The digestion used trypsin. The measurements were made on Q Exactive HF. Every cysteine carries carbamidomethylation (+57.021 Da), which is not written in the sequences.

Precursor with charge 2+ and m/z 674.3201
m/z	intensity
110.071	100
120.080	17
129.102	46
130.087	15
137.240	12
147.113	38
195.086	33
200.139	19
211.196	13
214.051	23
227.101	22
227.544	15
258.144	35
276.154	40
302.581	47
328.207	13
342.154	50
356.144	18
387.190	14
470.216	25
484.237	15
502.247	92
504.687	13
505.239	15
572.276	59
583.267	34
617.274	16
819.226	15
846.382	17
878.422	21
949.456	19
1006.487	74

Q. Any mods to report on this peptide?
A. No modification to report.

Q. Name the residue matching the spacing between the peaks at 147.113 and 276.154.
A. Between the peaks lies a gap of 129.041, matching glutamate (E), for which the residue mass is 129.043.

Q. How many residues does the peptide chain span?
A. 12 amino acid residues.

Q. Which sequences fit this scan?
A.
#1 FGHGAFQTPEEK - almost certain

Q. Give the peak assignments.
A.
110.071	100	imm H
120.080	17	imm F
129.102	46	y1-H2O
130.087	15	y1-NH3
137.240	12	unknown
147.113	38	y1
195.086	33	int. GH
200.139	19	unknown
211.196	13	unknown
214.051	23	unknown
227.101	22	int. PE
227.544	15	unknown
258.144	35	y2-H2O
276.154	40	y2
302.581	47	unknown
328.207	13	unknown
342.154	50	b3
356.144	18	int. PEE
387.190	14	y3-H2O
470.216	25	b5
484.237	15	y4-H2O
502.247	92	y4
504.687	13	unknown
505.239	15	unknown
572.276	59	y10^2
583.267	34	unknown
617.274	16	b6
819.226	15	unknown
846.382	17	b8
878.422	21	y7
949.456	19	y8
1006.487	74	y9